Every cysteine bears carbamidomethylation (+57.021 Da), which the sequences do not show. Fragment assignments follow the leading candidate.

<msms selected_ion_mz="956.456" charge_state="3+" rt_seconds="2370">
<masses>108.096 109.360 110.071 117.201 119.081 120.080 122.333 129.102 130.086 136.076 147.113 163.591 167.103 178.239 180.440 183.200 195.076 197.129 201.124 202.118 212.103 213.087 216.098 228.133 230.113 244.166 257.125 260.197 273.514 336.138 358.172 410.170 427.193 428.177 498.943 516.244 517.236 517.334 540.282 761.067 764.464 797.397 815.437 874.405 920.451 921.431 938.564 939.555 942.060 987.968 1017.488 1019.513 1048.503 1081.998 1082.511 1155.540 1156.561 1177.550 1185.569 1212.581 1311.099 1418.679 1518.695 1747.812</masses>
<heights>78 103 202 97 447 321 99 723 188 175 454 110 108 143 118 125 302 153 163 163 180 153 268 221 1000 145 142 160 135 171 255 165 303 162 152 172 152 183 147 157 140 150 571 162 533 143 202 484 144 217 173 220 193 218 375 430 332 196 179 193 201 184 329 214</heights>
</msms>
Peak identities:
* 110.071 = immonium H
* 120.080 = immonium F
* 129.102 = y1-H2O
* 130.086 = y1-NH3
* 147.113 = y1
* 201.124 = int. SI
* 202.118 = a2
* 212.103 = b2-H2O
* 213.087 = b2-NH3
* 216.098 = int. QS
* 228.133 = int. VQ
* 230.113 = b2
* 257.125 = int. QQ
* 260.197 = y2
* 336.138 = int. FGM
* 358.172 = b3
* 427.193 = b4-H2O
* 428.177 = b4-NH3
* 517.334 = y5
* 540.282 = b5-H2O
* 874.405 = y16++
* 920.451 = y9
* 987.968 = y18++
* 1019.513 = y10
* 1081.998 = y20++
* 1155.540 = y21++
* 1156.561 = y11
* 1311.099 = y24-NH3++
* 1518.695 = y14
* 1747.812 = y16
Candidate sequences:
#1 TQQSIFGMVQTQTTCHVCGGEGTVIK | 99%
Modified residues: only the fixed ones; Elemental formula: C119H195N35O41S3; Share of listed intensity explained: 57%; Cleavages seen: 13 of 25; Measured neutral mass: 2866.346 Da

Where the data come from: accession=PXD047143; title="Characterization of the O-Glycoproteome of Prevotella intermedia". In terms of species, the sample is from Prevotella intermedia ATCC 25611 = DSM 20706. Sample details: strain: ATCC 25611. enzyme=trypsin. These spectra were measured on Orbitrap Fusion Lumos.